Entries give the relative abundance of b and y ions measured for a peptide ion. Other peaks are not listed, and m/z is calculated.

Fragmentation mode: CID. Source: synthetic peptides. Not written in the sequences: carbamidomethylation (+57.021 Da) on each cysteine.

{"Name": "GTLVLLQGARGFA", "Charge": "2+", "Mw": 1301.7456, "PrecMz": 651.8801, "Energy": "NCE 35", "mz": [237.123, 294.145, 371.229, 450.246, 466.769, 484.313, 505.311, 521.283, 533.822, 572.846, 578.305, 597.397, 607.356, 623.369, 706.363, 725.456, 782.477, 819.447, 853.514, 932.531, 1009.615, 1066.637], "h": [1, 7, 2, 9, 2, 4, 19, 3, 21, 2, 17, 7, 100, 1, 9, 9, 2, 9, 7, 6, 34, 19], "ion": ["y2", "y3", "b4", "y4", "y9 2+", "b5", "b10 2+", "y5", "b11 2+", "y11 2+", "y6", "b6", "b12 2+", "y12 2+", "y7", "b7", "b8", "y8", "b9", "y9", "b10", "b11"]}

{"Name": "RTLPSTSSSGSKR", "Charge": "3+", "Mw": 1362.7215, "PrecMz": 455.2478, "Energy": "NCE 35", "mz": [175.119, 186.124, 224.137, 234.650, 258.156, 267.653, 303.214, 311.169, 328.690, 354.685, 371.240, 372.206, 390.246, 405.209, 415.722, 447.267, 448.725, 487.749, 497.252, 531.265, 534.299, 553.794, 555.325, 604.318, 621.331, 656.373, 708.363, 743.405, 809.411, 830.437, 896.443], "h": [19, 4, 7, 11, 11, 26, 4, 56, 26, 93, 78, 30, 11, 41, 15, 81, 52, 7, 22, 4, 100, 7, 44, 11, 85, 59, 70, 22, 7, 7, 7], "ion": ["y1", "b3 2+", "y4 2+", "b4 2+", "b2", "y5 2+", "y2", "y6 2+", "b6 2+", "y7 2+", "b3", "b7 2+", "y3", "y8 2+", "b8 2+", "y4", "y9 2+", "b10 2+", "y10 2+", "b11 2+", "y5", "y11 2+", "b5", "y12 2+", "y6", "b6", "y7", "b7", "y8", "b8", "y9"]}

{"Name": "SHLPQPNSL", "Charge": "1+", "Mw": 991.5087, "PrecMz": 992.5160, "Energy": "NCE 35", "mz": [338.182, 430.230, 558.288, 563.294, 655.341, 768.425, 774.389, 861.421, 905.484], "h": [8, 50, 1, 20, 100, 40, 5, 7, 2], "ion": ["b3", "y4", "y5", "b5", "y6", "y7", "b7", "b8", "y8"]}

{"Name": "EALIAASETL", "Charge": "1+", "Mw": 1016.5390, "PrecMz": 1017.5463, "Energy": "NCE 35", "mz": [314.171, 427.255, 498.292, 520.261, 569.329, 591.298, 656.361, 704.383, 785.404, 817.467, 886.452], "h": [1, 4, 14, 3, 34, 12, 11, 6, 65, 11, 100], "ion": ["b3", "b4", "b5", "y5", "b6", "y6", "b7", "y7", "b8", "y8", "b9"]}

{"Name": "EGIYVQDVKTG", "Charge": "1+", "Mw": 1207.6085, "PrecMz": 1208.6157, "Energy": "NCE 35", "mz": [404.250, 463.219, 519.277, 562.287, 647.336, 690.346, 746.404, 805.373, 904.441, 909.468, 1022.552, 1032.536, 1079.573, 1133.584], "h": [5, 3, 8, 11, 17, 13, 12, 33, 64, 19, 5, 22, 30, 100], "ion": ["y4", "b4", "y5", "b5", "y6", "b6", "y7", "b7", "b8", "y8", "y9", "b9", "y10", "b10"]}

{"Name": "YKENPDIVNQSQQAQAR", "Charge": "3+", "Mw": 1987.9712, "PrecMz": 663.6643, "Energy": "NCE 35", "mz": [246.156, 287.159, 292.166, 351.188, 374.215, 394.704, 421.208, 430.711, 445.252, 458.733, 480.245, 515.755, 535.251, 537.267, 565.289, 573.310, 601.296, 621.831, 632.304, 644.812, 679.345, 701.369, 708.841, 727.871, 747.331, 772.871, 784.892, 788.401, 808.389, 849.414, 860.415, 872.418, 907.937, 913.461, 916.460, 959.483, 1030.502, 1073.526, 1129.571, 1201.585, 1288.617, 1416.675], "h": [27, 2, 11, 5, 42, 6, 7, 11, 81, 13, 19, 61, 31, 20, 52, 82, 51, 10, 10, 41, 2, 73, 34, 64, 23, 51, 11, 100, 31, 10, 69, 42, 26, 2, 20, 72, 29, 16, 4, 9, 6, 3], "ion": ["y2", "y5 2+", "b2", "y6 2+", "y3", "y7 2+", "b3", "b7 2+", "y4", "y8 2+", "b8 2+", "y9 2+", "b4", "b9 2+", "y10 2+", "y5", "b10 2+", "y11 2+", "b5", "b11 2+", "y12 2+", "y6", "b12 2+", "y13 2+", "b6", "b13 2+", "y14 2+", "y7", "b14 2+", "y15 2+", "b7", "b15 2+", "b16 2+", "y16 2+", "y8", "b8", "y9", "b9", "y10", "b10", "b11", "b12"]}

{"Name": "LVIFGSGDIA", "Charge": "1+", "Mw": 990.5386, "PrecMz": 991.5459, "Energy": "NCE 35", "mz": [473.312, 519.241, 530.334, 617.366, 666.309, 674.387, 779.393, 789.414, 878.462, 902.498], "h": [2, 6, 2, 3, 19, 3, 16, 41, 6, 100], "ion": ["b4", "y6", "b5", "b6", "y7", "b7", "y8", "b8", "y9", "b9"]}

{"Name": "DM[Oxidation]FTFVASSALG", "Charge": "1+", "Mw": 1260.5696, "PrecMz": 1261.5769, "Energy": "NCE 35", "mz": [751.398, 757.323, 828.360, 915.392, 1002.424, 1073.461, 1146.550, 1186.545], "h": [3, 3, 7, 9, 8, 50, 4, 100], "ion": ["y8", "b6", "b7", "b8", "b9", "b10", "y11", "b11"]}

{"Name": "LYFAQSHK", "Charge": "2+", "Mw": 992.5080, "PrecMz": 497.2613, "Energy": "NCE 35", "mz": [250.135, 277.155, 284.172, 359.188, 371.204, 424.223, 440.719, 570.299, 717.368, 847.410, 880.431], "h": [5, 23, 1, 22, 5, 6, 23, 22, 100, 8, 4], "ion": ["y4 2+", "b2", "y2", "y6 2+", "y3", "b3", "y7 2+", "y5", "y6", "b7", "y7"]}

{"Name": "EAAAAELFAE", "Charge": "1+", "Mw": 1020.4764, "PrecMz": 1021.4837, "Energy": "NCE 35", "mz": [414.198, 479.250, 543.241, 608.293, 656.325, 679.330, 750.367, 803.393, 821.404, 874.430, 892.441], "h": [1, 1, 5, 2, 18, 2, 3, 95, 4, 100, 3], "ion": ["b5", "y4", "b6", "y5", "b7", "y6", "y7", "b8", "y8", "b9", "y9"]}

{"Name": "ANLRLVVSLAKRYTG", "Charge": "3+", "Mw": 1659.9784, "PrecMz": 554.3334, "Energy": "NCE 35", "mz": [228.140, 284.682, 312.677, 334.216, 340.150, 348.195, 383.750, 404.737, 427.266, 448.253, 455.272, 483.808, 496.251, 497.788, 519.327, 547.322, 568.357, 603.864, 624.346, 661.425, 667.425, 695.383, 738.456, 742.957, 766.493, 795.478, 808.468, 853.525, 895.500, 966.609, 994.568, 1037.647], "h": [3, 5, 8, 3, 3, 23, 10, 26, 28, 38, 23, 13, 59, 31, 15, 3, 8, 5, 64, 13, 59, 100, 18, 8, 38, 5, 23, 44, 41, 13, 10, 8], "ion": ["b4 2+", "b5 2+", "y5 2+", "b6 2+", "y3", "y6 2+", "b7 2+", "y7 2+", "b8 2+", "y8 2+", "b4", "b9 2+", "y4", "y9 2+", "b10 2+", "y10 2+", "b5", "y11 2+", "y5", "b12 2+", "b6", "y6", "y13 2+", "b13 2+", "b7", "y14 2+", "y7", "b8", "y8", "b9", "y9", "b10"]}